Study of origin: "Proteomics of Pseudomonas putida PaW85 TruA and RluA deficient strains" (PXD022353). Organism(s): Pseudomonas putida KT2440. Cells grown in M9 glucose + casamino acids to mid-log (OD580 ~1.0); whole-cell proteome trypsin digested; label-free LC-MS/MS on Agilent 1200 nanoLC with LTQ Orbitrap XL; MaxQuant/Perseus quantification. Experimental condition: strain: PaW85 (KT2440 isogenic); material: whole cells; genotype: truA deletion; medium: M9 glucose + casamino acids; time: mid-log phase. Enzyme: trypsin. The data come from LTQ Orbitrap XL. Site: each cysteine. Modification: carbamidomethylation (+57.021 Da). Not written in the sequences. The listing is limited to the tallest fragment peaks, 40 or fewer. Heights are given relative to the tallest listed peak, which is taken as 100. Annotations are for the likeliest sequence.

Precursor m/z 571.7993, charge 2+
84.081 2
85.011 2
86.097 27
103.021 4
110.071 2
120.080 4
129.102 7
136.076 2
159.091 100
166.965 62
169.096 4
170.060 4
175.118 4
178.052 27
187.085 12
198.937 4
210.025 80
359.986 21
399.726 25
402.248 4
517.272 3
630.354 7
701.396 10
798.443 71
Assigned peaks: 86.097 = imm. L/I; 159.091 = imm. W; 169.096 = int. PA; 175.118 = y1; 399.726 = y7(2+); 402.248 = y3; 517.272 = y4; 630.354 = y5; 701.396 = y6; 798.443 = y7
Putative peptide: SAWPAIDLNR
P(correct): 0.99
Formula: C51H79N15O15
Mass error: -3.5 ppm
Explained intensity: 52%
Bonds covered: 6 of 9
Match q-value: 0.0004
Protein: 1,6-anhydro-N-acetylmuramyl-L-alanine amidase AmpD (ampD, Q88PQ9)
Location: 146-155
Species: Pseudomonas putida
Measured neutral mass: 1141.584 Da
Order taken from the database: S1-W3, L8-N9